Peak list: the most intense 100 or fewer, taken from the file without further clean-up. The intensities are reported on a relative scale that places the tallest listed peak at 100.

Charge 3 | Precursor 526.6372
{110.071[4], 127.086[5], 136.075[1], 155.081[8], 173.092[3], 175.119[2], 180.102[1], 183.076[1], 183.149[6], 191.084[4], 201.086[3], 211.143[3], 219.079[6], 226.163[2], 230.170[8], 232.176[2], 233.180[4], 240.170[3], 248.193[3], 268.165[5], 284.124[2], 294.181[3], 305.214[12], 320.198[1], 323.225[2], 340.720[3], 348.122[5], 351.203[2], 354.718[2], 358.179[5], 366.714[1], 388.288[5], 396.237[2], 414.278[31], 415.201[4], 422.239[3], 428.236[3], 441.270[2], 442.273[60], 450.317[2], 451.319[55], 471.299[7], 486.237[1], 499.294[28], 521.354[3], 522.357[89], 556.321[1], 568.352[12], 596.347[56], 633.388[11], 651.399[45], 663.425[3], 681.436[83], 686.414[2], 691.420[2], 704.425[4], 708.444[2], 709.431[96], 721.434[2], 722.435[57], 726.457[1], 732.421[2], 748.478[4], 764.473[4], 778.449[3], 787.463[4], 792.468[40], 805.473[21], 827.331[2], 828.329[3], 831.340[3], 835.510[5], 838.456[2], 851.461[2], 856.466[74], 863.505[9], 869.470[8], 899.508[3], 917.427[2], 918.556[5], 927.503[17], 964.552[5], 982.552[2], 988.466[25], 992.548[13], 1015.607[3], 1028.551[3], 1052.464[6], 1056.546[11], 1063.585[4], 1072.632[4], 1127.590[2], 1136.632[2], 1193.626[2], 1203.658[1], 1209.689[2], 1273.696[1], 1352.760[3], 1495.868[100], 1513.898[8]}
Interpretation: [TMTpro]-HGPLM[Oxidation]AEAK[TMTpro]
Conf.: almost certain
Next best: n/a
Modified residues: a TMTpro tag on the N-terminus, oxidation on M5 and a TMTpro tag on K9
Calculated mass: 1576.8892 Da
Share of listed intensity explained: 79%
Bond coverage: 8 of 8
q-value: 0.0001
Measured neutral mass: 1576.890 Da
Ion assignments: y1 451.319, y1^2 226.163, y2 522.357, y3 651.399, y4 722.435, y5 869.470, y6 982.552, y8 1136.632, b1 442.273, b2 499.294, b3 596.347, b4 709.431, b5 856.466, b6 927.503, b7 1056.546, b8 1127.590, y3-H2O 633.388, y4-H2O 704.425, y5-CH4SO 805.473, y5-H2O 851.461, y6-CH4SO 918.556, y6-H2O 964.552, y7-CH4SO 1015.607, y8-CH4SO 1072.632, b4-H2O 691.420, b5-CH4SO 792.468, b5-H2O 838.456, b6-CH4SO 863.505, b7-CH4SO 992.548, b8-CH4SO 1063.585, a1 414.278, a2 471.299, a3 568.352, a4 681.436, a6 899.508, a7 1028.551, internal GP-CO 127.086, internal GP 155.081, internal AE-CO 173.092, internal AE-H2O 183.076, internal PL-CO 183.149, internal M[Oxidation]A-CO 191.084, internal AE 201.086, internal PL 211.143, internal M[Oxidation]A 219.079, internal GPL 268.165, internal M[Oxidation]AE 348.122, internal PLM[Oxidation] 358.179, internal GPLM[Oxidation] 415.201, imm(H) 110.071, intact tag 305.214

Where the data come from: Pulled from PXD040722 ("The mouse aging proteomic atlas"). organism=Mus musculus. The sample: strain: C57BL/6J; genotype: wild type; mixed in run: ages 6, 15, 24 and 30 months. Digestion protease: trypsin. Spectra from Orbitrap Fusion Lumos.